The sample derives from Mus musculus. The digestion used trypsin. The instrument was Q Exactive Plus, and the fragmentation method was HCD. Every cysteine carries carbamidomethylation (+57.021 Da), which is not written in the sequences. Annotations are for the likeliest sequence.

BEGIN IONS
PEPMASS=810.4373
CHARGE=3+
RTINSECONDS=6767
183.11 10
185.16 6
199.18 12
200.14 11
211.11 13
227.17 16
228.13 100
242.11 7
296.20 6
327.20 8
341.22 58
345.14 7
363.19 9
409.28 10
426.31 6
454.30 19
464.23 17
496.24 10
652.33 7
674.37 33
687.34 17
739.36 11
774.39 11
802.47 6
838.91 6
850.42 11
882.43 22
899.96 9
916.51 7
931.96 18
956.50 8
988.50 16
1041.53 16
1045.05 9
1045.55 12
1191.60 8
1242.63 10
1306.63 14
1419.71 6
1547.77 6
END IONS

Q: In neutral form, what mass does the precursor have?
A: 2428.290 Da, found by subtracting 1.00728 from the m/z and multiplying the difference by 3.

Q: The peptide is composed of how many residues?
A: It contains 22 residues.

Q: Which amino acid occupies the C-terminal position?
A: That is lysine (K).

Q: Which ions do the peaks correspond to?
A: {"y3 +SEK": 363.19, "y4 +T": 464.23, "y6 +PI": 674.37, "y8 +NK": 916.51, "y10 +M(+15.99)Q": 1191.60, "y11 +D": 1306.63, "y12 +I": 1419.71, "y14 +GA": 1547.77, "y14²⁺": 774.39, "y15²⁺ +E": 838.91, "y16²⁺ +S": 882.43, "y17²⁺ +V": 931.96, "y18²⁺ +I": 988.50, "y19²⁺ +I": 1045.05, "b2 +LN": 228.13, "b3 +I": 341.22, "b4 +I": 454.30, "y11-CH4SO": 1242.63, "y16-CH4SO²⁺": 850.42, "y17-CH4SO²⁺": 899.96, "y18-CH4SO²⁺": 956.50, "b2-NH3": 211.11, "a2": 200.14, "a4": 426.31, "int II-CO": 199.18, "int II": 227.17, "int SEGA": 345.14, "y19²⁺ M+1": 1045.55}

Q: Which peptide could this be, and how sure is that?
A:
1. LNIIIVSEGAIDM(+15.99)QNKPITSEK | almost certain, 99%

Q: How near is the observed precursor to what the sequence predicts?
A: Compared with the calculated m/z (810.4367), the error amounts to +0.7 ppm.

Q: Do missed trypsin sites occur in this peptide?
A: Zero.